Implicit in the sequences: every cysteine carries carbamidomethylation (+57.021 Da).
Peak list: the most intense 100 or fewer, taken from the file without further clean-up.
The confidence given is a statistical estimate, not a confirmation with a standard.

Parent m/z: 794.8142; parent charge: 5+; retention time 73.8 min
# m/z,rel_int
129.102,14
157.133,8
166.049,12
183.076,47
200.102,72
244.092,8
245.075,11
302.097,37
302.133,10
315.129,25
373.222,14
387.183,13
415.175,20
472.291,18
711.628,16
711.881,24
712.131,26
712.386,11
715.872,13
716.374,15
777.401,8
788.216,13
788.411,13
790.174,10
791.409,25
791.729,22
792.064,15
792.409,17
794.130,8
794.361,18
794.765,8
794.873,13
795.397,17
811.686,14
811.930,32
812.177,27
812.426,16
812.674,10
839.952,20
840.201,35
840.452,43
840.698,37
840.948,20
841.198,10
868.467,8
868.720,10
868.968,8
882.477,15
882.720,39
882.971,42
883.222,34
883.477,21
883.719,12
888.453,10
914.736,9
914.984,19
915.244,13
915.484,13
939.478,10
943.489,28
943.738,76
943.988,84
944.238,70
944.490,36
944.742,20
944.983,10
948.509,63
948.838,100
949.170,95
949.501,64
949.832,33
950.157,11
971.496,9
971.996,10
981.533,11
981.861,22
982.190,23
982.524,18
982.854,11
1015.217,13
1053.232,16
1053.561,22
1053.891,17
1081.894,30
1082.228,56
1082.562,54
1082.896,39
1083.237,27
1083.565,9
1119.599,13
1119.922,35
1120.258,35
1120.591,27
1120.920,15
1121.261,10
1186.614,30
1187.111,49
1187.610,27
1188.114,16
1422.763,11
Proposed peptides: {"AQDEGLLSDVVPFKVPGKDTVTKDNGIRPSSLEQMAK": "90%"}
Calculated mass: 3969.0517 Da | Precursor error: -4.3 ppm | Share of listed intensity explained: 40% | From protein: Trifunctional enzyme subunit beta, mitochondrial (HADHB, P55084) | Protein's organism: Homo sapiens | Order not shown by the fragments: A1-Q2, E4-L6, S8-V10, P12-V15, P16-D24, N25-K37
Labelled peaks:
mz,ion
129.102,y1-H2O
183.076,b2-NH3
200.102,b2
302.097,int DEG
302.133,int SDV
315.129,b3
373.222,int PFK
472.291,int VPFK
715.872,y13^2+
716.374,y13^2+ iso1
791.409,y22^3+
948.509,y26^3+
948.838,y26^3+ iso1
949.170,y26^3+ iso2
949.501,y26^3+ iso3
981.533,y27^3+
981.861,y27^3+ iso1
982.190,y27^3+ iso2
982.524,y27^3+ iso3
1081.894,y30^3+
1082.228,y30^3+ iso1
1082.562,y30^3+ iso2
1082.896,y30^3+ iso3
1119.599,y31^3+
1186.614,y22^2+
1187.111,y22^2+ iso1
1187.610,y22^2+ iso2
1188.114,y22^2+ iso3

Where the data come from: The specimen is from Homo sapiens. The sample: extract: whole proteome; method: triplex SILAC (light/medium/heavy), basic reversed-phase fractionation, Q Exactive; silac mix: light lenalidomide 1 uM, medium lenalidomide 10 uM, heavy DMSO; fraction: 16. The digesting enzyme was trypsin. Fragmentation by HCD.